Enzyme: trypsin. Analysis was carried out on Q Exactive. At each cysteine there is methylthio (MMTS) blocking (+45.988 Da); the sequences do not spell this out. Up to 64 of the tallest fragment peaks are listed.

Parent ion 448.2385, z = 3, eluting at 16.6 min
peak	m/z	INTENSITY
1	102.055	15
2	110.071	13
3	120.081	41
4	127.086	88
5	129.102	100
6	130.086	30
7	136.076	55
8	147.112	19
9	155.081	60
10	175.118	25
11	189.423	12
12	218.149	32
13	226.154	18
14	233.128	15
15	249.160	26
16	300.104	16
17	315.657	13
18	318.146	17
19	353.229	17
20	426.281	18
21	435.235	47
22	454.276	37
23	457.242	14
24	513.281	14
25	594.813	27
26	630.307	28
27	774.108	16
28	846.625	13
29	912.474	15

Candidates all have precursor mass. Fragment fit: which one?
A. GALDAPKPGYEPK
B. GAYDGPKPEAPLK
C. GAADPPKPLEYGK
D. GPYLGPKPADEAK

GPYLGPKPADEAK, choice D. Number of matched b and y ions: 1 for A, 1 for B, 1 for C and 9 for D.

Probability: 99%
Matched peaks:
immonium E: 102.055
a2: 127.086
y1-H2O: 129.102
y1-NH3: 130.086
immonium Y: 136.076
y1: 147.112
b2: 155.081
y2: 218.149
int. PK: 226.154
y6++: 315.657
b3: 318.146
y10++: 513.281
y11++: 594.813
y6: 630.307
y9: 912.474